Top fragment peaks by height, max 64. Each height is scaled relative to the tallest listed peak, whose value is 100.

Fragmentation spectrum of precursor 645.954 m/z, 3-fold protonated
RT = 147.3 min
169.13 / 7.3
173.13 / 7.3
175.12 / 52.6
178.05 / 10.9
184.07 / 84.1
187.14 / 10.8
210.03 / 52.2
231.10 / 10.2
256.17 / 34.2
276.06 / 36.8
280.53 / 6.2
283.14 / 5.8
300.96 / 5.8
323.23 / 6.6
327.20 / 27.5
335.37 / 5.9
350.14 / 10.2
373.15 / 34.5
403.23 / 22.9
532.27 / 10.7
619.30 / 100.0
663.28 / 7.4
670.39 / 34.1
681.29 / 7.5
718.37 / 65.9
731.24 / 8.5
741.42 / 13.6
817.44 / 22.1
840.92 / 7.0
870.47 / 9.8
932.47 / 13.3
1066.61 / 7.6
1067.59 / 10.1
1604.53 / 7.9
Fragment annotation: 175.12 -> y1 +R; 403.23 -> y3 +LD; 532.27 -> y4 +E; 619.30 -> y5 +S; 718.37 -> y6 +V; 817.44 -> y7 +V; 932.47 -> y8 +D; 681.29 -> b6; 663.28 -> b6-18; 350.14 -> internal-SDF
First choice: MSISDFYC(+57.02)DVVSELDR
Match confidence: high
Modified residues: carbamidomethylation on C8
Formula: C82H126N20O30S2
Cleavages seen: 8 of 15
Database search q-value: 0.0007
Source protein: Uncharacterized protein (LOC106570873, A0ABM3CXL7)
Residues: 567-582
Residues whose order the peaks leave open: M1-F6, Y7-C8, L14-D15

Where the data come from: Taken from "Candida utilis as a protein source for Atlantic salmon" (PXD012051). The biological material was derived from Salmo salar. The sample: material: blood plasma. The protease used was trypsin. Source instrument: Q Exactive.